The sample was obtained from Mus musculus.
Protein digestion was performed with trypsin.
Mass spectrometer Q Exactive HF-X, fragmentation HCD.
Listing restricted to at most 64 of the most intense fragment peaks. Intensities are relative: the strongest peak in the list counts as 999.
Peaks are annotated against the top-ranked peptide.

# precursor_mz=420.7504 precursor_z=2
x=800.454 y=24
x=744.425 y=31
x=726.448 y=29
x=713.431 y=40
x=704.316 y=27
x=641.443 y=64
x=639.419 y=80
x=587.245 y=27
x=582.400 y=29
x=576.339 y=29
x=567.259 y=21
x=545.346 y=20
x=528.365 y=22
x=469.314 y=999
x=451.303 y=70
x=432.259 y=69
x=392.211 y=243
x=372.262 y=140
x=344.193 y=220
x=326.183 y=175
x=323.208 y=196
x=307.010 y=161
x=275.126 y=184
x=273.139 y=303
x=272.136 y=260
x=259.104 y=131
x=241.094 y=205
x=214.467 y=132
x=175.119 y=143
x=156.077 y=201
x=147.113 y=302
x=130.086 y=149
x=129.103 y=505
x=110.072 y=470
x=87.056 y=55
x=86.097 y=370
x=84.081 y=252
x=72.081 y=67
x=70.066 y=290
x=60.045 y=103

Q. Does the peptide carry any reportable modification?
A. No, none to report.

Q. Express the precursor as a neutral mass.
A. That works out to 839.486 Da: (m/z − 1.00728) × 2.

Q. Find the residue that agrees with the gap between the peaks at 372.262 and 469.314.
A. The peaks are 97.052 apart, matching proline (P) with residue mass 97.053.

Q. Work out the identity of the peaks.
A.
469.314,y4
129.103,y1-H2O
86.097,imm L/I
147.113,y1
70.066,imm P
84.081,imm K-NH3
241.094,b4-H2O
323.208,int. PPK
130.086,y1-NH3
372.262,y3
259.104,b4
60.045,imm S
639.419,y6
451.303,y4-H2O
87.056,a2
726.448,y7
582.400,y5

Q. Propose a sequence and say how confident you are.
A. GGSGLPPKK - very high

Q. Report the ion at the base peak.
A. The identity of the m/z 469.314 peak is y4: the last 4 residues (PPKK), charge 1+.